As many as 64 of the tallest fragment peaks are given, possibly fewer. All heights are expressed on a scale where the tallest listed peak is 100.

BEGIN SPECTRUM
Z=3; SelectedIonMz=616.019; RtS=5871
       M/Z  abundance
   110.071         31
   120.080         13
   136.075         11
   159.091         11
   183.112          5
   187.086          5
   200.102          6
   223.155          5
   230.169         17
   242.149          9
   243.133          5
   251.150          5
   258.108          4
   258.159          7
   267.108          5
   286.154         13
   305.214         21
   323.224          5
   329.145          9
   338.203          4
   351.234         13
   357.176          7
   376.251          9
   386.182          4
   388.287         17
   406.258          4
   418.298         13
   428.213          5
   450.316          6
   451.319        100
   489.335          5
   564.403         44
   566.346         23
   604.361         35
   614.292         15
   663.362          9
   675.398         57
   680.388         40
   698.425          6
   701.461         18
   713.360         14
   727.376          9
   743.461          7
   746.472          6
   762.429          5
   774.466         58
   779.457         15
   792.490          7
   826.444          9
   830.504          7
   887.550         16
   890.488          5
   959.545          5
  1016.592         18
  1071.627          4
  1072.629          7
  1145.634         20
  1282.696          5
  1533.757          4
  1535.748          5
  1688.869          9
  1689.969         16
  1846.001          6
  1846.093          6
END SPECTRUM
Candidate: VWAQEVLLQVNDK[+304.2071]
ID confidence: confident, 99%
Modified residues: a TMTpro tag on K13; Matched intensity: 35%; Source protein: Epidermal growth factor receptor kinase substrate 8-like protein 2 (Eps8l2, Q99K30); Taxon: Mus musculus
Assigned peaks: y1 (451.319), y3 (680.388), y2 (566.346), intact tag (305.214), y4 (779.457), b5 (614.292), b6 (713.360), b2 (286.154), imm(W) (159.091), b7 (826.444), y3-NH3 (663.362), internal AQE (329.145), a2 (258.159), internal QEV (357.176), y4-NH3 (762.429), y5-NH3 (890.488), internal AQEV (428.213), internal WAQ (386.182)

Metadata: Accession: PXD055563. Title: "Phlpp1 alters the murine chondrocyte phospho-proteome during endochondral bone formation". Sample source (organism): Mus musculus. Conditions of this sample: material: chondrocytes; extract: total protein (unenriched); fraction: 03. Enzyme used for proteolysis: trypsin. The experiment used Orbitrap Fusion Lumos as its mass spectrometer.